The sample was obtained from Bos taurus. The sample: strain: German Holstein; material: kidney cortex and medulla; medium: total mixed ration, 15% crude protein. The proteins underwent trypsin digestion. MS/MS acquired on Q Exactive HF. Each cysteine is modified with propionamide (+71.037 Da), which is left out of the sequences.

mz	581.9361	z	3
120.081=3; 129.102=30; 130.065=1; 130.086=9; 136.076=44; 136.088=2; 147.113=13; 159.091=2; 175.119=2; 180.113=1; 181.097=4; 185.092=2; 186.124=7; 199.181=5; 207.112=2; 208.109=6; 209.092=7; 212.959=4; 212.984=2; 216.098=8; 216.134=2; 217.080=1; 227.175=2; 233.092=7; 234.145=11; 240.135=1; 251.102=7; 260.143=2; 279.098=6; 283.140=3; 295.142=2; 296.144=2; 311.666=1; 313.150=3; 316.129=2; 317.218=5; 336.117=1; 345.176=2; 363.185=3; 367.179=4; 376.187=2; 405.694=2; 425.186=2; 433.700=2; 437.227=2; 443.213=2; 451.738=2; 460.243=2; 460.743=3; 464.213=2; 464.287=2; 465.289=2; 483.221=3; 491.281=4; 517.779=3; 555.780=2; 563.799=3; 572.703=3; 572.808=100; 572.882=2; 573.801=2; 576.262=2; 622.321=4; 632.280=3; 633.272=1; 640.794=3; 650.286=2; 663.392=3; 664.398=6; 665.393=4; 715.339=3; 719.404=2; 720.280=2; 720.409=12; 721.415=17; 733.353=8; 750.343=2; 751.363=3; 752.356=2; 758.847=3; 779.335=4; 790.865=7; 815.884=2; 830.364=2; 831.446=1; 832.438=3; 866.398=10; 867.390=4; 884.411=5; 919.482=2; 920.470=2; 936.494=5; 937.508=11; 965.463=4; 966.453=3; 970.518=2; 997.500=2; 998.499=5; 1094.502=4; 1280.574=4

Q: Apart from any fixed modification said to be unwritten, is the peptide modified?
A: No reportable modification.

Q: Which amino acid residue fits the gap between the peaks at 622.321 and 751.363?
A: The interval measures 129.042 and matches glutamate (E), residue mass 129.043.

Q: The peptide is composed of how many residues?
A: 14 residues long.

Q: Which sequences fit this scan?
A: YDGKWEVDEMKESK
Confidence in the match: confident

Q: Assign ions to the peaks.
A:
immonium Y 136.076
y1-H2O 129.102
y1 147.113
y2 234.145
y7 866.398
y1-NH3 130.086
y12 2+ 733.353
a2 251.102
y13 2+ 790.865
b2 279.098
y4 491.281
y9 1094.502
y8 965.463
y5 622.321
y10 1280.574
y6-H2O 2+ 367.179
b6 779.335
y3 363.185
b5-H2O 632.280
y6 751.363
y10 2+ 640.794
immonium W 159.091
y3-H2O 345.176
b5 650.286
y6 2+ 376.187
y7 2+ 433.700
b4 464.213
y7-NH3 2+ 425.186
p-NH3 3+ 576.262
y2-H2O 216.134
b5-NH3 633.272
y5 2+ 311.666
b3 336.117

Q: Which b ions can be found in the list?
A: b2, b3, b4, b5 and b6.